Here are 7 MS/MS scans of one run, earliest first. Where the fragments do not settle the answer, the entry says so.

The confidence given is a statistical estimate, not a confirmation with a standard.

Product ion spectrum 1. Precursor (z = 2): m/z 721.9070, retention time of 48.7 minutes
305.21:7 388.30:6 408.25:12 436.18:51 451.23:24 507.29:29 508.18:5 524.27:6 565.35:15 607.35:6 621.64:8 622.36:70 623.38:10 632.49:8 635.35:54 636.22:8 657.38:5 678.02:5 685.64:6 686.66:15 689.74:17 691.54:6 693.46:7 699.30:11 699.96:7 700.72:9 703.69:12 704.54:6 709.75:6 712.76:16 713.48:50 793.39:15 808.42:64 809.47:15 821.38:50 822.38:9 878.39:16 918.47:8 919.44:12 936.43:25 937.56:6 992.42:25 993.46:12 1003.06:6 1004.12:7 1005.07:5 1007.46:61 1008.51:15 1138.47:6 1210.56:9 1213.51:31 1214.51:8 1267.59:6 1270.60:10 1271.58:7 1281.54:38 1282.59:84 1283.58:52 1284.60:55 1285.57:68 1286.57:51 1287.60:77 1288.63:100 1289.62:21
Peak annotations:
- y_1 +K[+304.2071], 451.23
- y_2 +N, 565.35
- y_3 +G, 622.36
- y_4 +W, 808.42
- y_5 +Q, 936.43
- y_6 +A, 1007.46
- b_1 +[+304.2071]-M, 436.18
- b_2 +A, 507.29
- b_3 +Q, 635.35
- b_4 +W, 821.38
- b_5 +G, 878.39
- b_6 +N, 992.42
- y_5-18, 918.47
- y_5-17, 919.44
- a_1, 408.25
- a_3, 607.35
- a_4, 793.39
- prec-18^2, 712.76
- b_2 isotope, 508.18
- y_3 isotope, 623.38
- b_3 isotope, 636.22
- y_4 isotope, 809.47
- b_4 isotope, 822.38
- y_5 isotope, 937.56
- b_6 isotope, 993.46
- y_6 isotope, 1008.51
Plausible peptides:
1. [+304.2071]-MAQWGNK[+304.2071] (prob. 0.99)
Formula: C52[13C]14H105N13[15N]4O16S; Calculated monoisotopic mass: 1441.7997 Da; Source protein: Glutathione S-transferase Mu 3 (GSTM3, P21266); Protein positions: 216-222; Observed mass: 1441.799 Da

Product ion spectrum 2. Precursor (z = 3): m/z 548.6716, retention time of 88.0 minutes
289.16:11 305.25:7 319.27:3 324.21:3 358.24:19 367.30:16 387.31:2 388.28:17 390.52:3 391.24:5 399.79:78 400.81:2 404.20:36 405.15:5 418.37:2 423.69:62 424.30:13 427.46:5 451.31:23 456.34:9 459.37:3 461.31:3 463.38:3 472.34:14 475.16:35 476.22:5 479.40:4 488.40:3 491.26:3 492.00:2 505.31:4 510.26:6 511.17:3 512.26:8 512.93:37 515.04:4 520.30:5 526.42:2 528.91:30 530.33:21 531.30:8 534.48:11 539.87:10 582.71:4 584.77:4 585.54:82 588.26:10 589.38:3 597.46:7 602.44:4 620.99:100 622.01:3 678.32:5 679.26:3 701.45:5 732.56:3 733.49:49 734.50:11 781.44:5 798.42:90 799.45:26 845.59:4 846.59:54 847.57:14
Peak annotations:
- y_2 +NR, 289.16
- y_3 +N[+0.9840], 404.20
- y_4 +A, 475.16
- y_5 +L, 588.26
- y_6 +L, 701.45
- y_7 +P, 798.42
- y_7^2, 399.79
- y_8^2 +L, 456.34
- y_9^2 +L, 512.93
- b_4, 733.49
- b_4^2, 367.30
- b_5 +L, 846.59
- b_6^2 +P, 472.34
- b_7^2 +L, 528.91
- b_8^2 +L, 585.54
- b_9^2 +A, 620.99
- y_3 isotope, 405.15
- y_4 isotope, 476.22
- y_5 isotope, 589.38
- b_4 isotope, 734.50
- y_7 isotope, 799.45
- b_5 isotope, 847.57
Plausible peptides:
1. [+304.2071]-TLTLLPLLAN[+0.9840]NR (prob. 0.80)
2. [+304.2071]-TLTLLPLLANN[+0.9840]R (prob. 0.15)
The fragments leave the site open.
Source protein: S-arrestin (SAG, P10523); Protein positions: 281-292; Observed mass: 1642.993 Da

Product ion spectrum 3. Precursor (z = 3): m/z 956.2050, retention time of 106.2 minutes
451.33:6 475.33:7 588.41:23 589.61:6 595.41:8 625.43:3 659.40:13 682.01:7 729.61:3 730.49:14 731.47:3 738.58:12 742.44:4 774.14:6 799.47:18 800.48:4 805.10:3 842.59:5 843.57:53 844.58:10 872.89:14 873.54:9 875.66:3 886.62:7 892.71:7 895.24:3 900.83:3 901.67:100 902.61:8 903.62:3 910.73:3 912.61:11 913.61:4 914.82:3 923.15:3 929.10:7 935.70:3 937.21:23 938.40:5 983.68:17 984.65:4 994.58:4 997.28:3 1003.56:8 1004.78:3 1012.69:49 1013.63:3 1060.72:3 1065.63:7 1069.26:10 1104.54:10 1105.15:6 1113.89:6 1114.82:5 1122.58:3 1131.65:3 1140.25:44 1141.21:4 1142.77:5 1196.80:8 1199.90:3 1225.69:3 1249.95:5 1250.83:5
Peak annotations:
- y_1 +K[+304.2071], 451.33
- y_3 +GS, 595.41
- y_4 +F, 742.44
- y_5 +G, 799.47
- y_6 +I, 912.61
- y_11^2, 738.58
- y_12^2 +A, 774.14
- y_14^2 +PT, 872.89
- y_15^2 +G, 901.67
- y_16^2 +A, 937.21
- y_17^2 +C[+47.9847], 1012.69
- y_18^2 +I, 1069.26
- y_20^2 +AA, 1140.25
- y_21^2 +I, 1196.80
- b_2 +[+304.2071]-GL, 475.33
- b_3 +I, 588.41
- b_4 +A, 659.40
- b_5 +A, 730.49
- b_6 +I, 843.57
- b_7 +C[+47.9847], 994.58
- b_8 +A, 1065.63
- b_9 +G, 1122.58
- y_19^2 or b_9-18, 1104.54
- b_3 isotope, 589.61
- b_5 isotope, 731.47
- b_6 isotope, 844.58
Plausible peptides:
1. [+304.2071]-GLIAAIC[+47.9847]AGPTALLAHEIGFGSK[+304.2071] (prob. 0.90)
Formula: C116[13C]14H214N28[15N]4O37S; Calculated monoisotopic mass: 2865.5919 Da; Source protein: Parkinson disease protein 7 (PARK7, Q99497); Protein positions: 100-122; Observed mass: 2865.593 Da

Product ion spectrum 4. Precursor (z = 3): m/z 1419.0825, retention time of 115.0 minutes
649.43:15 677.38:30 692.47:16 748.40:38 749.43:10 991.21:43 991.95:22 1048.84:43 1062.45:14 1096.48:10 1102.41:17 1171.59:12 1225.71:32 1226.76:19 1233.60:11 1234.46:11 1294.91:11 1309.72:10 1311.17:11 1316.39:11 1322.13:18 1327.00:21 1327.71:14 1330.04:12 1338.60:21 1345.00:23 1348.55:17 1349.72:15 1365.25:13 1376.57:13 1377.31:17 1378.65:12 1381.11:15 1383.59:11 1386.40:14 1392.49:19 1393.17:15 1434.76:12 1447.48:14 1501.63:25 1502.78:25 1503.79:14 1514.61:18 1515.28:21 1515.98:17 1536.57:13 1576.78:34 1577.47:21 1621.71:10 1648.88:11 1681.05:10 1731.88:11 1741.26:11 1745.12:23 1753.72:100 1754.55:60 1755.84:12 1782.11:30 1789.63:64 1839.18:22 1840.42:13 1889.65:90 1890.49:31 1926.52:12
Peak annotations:
- y_6, 692.47
- y_11, 1225.71
- y_14 +GGY, 1502.78
- y_25^2, 1434.76
- y_28^2 +GLL, 1576.78
- y_32^2, 1753.72
- b_4, 677.38
- b_5 +A, 748.40
- b_9, 1102.41
- b_17^2, 991.21
- b_18^2 +D, 1048.84
- b_20^2 +FV, 1171.59
- b_22^2 +FY, 1327.00
- b_23^2 +V, 1376.57
- b_5 isotope, 749.43
- y_11 isotope, 1226.76
- y_14 isotope, 1503.79
Plausible peptides:
1. [+304.2071]-GDTVAPGAEGLLNLRPDDFVFYVGGYPSTFTPPPLLR as its M+2 isotope (prob. 0.85)
2. other (prob. 0.15)
Formula: C192[13C]7H299N45[15N]2O56; Calculated monoisotopic mass: 4252.2169 Da; Source protein: Laminin subunit alpha-5 (LAMA5, O15230); Protein positions: 2856-2892; Observed mass: 4254.226 Da (M+2 peak)

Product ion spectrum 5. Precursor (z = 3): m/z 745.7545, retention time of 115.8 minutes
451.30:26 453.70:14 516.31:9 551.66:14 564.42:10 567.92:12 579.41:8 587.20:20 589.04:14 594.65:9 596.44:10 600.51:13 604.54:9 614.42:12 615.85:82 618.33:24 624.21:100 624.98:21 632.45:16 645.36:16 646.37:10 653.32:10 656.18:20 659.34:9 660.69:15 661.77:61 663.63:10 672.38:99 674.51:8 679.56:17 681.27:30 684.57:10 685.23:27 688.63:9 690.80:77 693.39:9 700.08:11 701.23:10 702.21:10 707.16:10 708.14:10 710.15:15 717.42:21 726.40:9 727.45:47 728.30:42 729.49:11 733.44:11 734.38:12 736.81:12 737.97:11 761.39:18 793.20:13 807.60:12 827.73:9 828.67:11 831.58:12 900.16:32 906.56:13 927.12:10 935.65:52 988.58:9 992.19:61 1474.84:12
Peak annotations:
- y_7, 761.39
- y_9 +NL, 988.58
- b_3 +[+304.2071]-QIF, 693.39
- b_4 +N, 807.60
- b_5 +V, 906.56
- b_8^2 +NNL, 624.21
- b_9^2 +N, 681.27
- b_10 +L, 1474.84
- b_13^2 +PQV, 900.16
- b_14^2 +A, 935.65
- b_15^2 +L, 992.19
- b_9-18^2, 672.38
Plausible peptides:
1. [+304.2071]-QIFNVNNLNLPQVALSF (prob. 0.90)
Formula: C97[13C]7H164N24[15N]2O28; Calculated monoisotopic mass: 2234.2384 Da; Source protein: ATP-dependent RNA helicase DDX18 (DDX18, Q9NVP1); Protein positions: 597-613; Observed mass: 2234.242 Da

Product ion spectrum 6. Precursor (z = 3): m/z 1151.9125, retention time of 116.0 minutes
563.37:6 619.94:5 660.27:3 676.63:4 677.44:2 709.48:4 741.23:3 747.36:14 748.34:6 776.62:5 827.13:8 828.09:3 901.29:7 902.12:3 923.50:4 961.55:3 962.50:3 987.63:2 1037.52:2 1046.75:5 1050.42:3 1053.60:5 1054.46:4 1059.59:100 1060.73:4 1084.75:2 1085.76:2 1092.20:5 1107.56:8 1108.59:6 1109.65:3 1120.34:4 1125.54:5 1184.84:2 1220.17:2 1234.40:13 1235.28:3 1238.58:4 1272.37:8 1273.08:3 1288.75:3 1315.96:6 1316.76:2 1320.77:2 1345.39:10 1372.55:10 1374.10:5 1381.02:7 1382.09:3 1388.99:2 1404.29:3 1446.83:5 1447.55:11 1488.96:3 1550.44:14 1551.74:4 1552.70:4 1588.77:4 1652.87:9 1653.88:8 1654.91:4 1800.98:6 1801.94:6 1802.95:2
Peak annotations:
- y_7, 747.36
- y_9 +TL, 961.55
- y_15, 1588.77
- y_17 +PD, 1800.98
- b_6, 923.50
- b_8 +MA, 1125.54
- b_9 +L, 1238.58
- b_12 +LEA, 1551.74
- b_13 +T, 1652.87
- y_13-18, 1372.55
- b_8-18, 1107.56
- y_7 isotope, 748.34
- b_8-18 isotope, 1108.59
- b_12 isotope, 1552.70
- b_13 isotope, 1653.88
- y_17 isotope, 1801.94
Plausible peptides:
1. [+304.2071]-MGMEAVMALLEATPDTPAC[+57.0215]VVTLSGNQSVR as its M+1 isotope (prob. 0.90)
Formula: C139[13C]7H247N37[15N]2O48S4; Calculated monoisotopic mass: 3451.7144 Da; Source protein: ATP-dependent 6-phosphofructokinase, liver type (PFKL, P17858); Protein positions: 316-345; Observed mass: 3452.716 Da (M+1 peak)

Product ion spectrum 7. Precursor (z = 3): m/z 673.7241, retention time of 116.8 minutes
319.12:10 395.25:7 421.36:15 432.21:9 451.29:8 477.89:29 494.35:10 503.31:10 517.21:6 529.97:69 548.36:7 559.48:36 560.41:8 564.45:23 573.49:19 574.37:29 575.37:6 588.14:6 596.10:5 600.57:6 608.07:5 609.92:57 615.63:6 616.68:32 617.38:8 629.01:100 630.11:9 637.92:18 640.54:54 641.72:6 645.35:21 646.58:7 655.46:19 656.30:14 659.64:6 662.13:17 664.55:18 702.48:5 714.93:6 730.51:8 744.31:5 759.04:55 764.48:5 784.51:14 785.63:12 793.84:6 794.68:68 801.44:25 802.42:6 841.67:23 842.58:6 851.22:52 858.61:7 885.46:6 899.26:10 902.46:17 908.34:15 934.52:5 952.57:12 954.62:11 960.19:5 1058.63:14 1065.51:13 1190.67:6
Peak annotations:
- y_2 +NW, 319.12
- y_3 +L, 432.21
- y_4 +A, 503.31
- y_6 +QL, 744.31
- y_7 +G, 801.44
- y_8 +T, 902.46
- y_9 +Y, 1065.51
- b_3 +[+304.2071]-AVV, 574.37
- b_5 +PL, 784.51
- b_6 +G, 841.67
- b_6^2, 421.36
- b_7 +L, 954.62
- b_7^2, 477.89
- b_8^2 +Y, 559.48
- b_9^2 +T, 609.92
- b_11^2 +GQ, 702.48
- b_12^2 +L, 759.04
- b_13^2 +A, 794.68
- b_14^2 +L, 851.22
- b_15^2 +N, 908.34
- y_8-17, 885.46
- b_15-18^2, 899.26
- b_3 isotope, 575.37
- y_7 isotope, 802.42
- b_6 isotope, 842.58
Plausible peptides:
1. [+304.2071]-AVVPLGLYTGQLALNW (prob. 0.90)
Formula: C90[13C]7H152N20[15N]2O24; Calculated monoisotopic mass: 2018.1525 Da; Source protein: Translocator protein (TSPO, P30536); Protein positions: 78-93; Observed mass: 2018.150 Da

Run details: This sample is of Homo sapiens origin. Retina punches were lysed in SDS/TEAB by bead beating and sonication, then S-Trap trypsin digested and TMTpro 16-plex labelled. The mixture was split into 20 online high-pH fractions, then run on low-pH 140-min RP LC on an Orbitrap Eclipse with SPS-MS3. Digestion was done with trypsin. Tandem mass spectra were obtained on Orbitrap Eclipse by means of CID fragmentation. The fragment scans are low resolution (about ±0.5 m/z).